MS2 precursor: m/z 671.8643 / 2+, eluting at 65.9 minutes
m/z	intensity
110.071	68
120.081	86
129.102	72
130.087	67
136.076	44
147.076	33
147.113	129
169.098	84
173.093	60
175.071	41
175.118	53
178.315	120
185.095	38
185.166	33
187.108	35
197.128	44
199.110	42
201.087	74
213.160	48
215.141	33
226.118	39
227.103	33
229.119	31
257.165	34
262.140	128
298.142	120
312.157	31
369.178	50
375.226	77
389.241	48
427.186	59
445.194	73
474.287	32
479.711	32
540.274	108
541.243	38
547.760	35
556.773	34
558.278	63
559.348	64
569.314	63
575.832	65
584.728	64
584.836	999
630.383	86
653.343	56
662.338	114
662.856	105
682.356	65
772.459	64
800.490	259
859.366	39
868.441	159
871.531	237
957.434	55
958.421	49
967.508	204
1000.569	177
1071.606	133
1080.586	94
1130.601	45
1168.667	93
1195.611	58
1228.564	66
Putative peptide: SSPAEAGLAAVLEK
Posterior probability: 0.99
PTMs: none
Molecular formula: C58H99N15O21
Calculated monoisotopic mass: 1341.7140 Da
Precursor error: +0.0 ppm
Explained intensity: 54%
What each peak is:
mz,ion
584.836,y12(2+)
800.490,y8
871.531,y9
1000.569,y10
1071.606,y11
147.113,y1
298.142,internal PAE
662.856,prec-H2O(2+)
1168.667,y12
630.383,y6
169.098,internal PA
201.087,internal AE
129.102,y1-H2O
130.087,y1-NH3
575.832,y12-H2O(2+)
559.348,y5
173.093,internal AE-CO
369.178,internal PAEA
213.160,internal VL
389.241,y3
175.071,b2
185.166,internal VL-CO
147.076,a2

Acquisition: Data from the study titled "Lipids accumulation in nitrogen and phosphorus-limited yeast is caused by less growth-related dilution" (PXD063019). Species in the dataset: Yarrowia lipolytica and Rhodotorula toruloides. Recorded for this sample: strain: IFO0880; material: cells; method: label-free data-dependent acquisition, Orbitrap Fusion Lumos. Digest: trypsin. Spectra were acquired by HCD fragmentation.